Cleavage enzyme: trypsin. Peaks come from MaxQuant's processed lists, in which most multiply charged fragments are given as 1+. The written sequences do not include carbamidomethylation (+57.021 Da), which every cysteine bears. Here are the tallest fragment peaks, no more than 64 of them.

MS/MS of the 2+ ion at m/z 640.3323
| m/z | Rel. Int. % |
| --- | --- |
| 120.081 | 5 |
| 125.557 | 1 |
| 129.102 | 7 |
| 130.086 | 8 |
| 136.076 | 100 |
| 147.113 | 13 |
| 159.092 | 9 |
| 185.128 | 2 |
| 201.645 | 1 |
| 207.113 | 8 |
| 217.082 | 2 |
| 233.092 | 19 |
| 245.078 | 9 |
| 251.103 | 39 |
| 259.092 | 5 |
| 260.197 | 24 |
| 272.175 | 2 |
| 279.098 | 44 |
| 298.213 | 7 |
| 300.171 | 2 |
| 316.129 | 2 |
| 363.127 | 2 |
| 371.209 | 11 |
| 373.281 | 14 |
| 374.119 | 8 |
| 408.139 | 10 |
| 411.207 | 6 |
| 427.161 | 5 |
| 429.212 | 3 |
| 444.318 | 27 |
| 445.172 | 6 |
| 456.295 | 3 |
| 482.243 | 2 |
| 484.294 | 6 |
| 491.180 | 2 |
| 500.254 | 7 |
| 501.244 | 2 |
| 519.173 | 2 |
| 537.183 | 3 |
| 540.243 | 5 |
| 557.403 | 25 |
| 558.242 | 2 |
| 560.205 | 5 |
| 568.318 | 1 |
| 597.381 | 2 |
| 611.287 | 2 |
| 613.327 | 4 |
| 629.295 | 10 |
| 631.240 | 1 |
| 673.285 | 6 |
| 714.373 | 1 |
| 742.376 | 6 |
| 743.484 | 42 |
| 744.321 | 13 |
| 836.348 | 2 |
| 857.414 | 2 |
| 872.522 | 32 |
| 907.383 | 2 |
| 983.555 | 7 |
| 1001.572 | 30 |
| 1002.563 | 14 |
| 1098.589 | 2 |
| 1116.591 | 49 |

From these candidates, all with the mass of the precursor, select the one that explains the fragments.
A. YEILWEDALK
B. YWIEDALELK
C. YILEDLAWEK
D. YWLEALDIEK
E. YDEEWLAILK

Answer: E (YDEEWLAILK).

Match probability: 0.99
Identified fragments: y1-H2O at 129.102; y1-NH3 at 130.086; imm. Y at 136.076; y1 at 147.113; imm. W at 159.092; int LA at 185.128; int DE-CO at 217.082; int DE at 245.078; a2 at 251.103; int EE at 259.092; y2 at 260.197; int WL-CO at 272.175; b2 at 279.098; int LAI at 298.213; int WL at 300.171; int EW at 316.129; int WLA at 371.209; y3 at 373.281; int DEE at 374.119; b3 at 408.139; int EEW-H2O at 427.161; int EWL at 429.212; y4 at 444.318; int EEW at 445.172; int WLAI at 484.294; int EWLA at 500.254; b4-H2O at 519.173; b4 at 537.183; y5 at 557.403; y6 at 743.484; b6 at 836.348; y7 at 872.522; b7 at 907.383; y8-H2O at 983.555; y8 at 1001.572; y9-H2O at 1098.589; y9 at 1116.591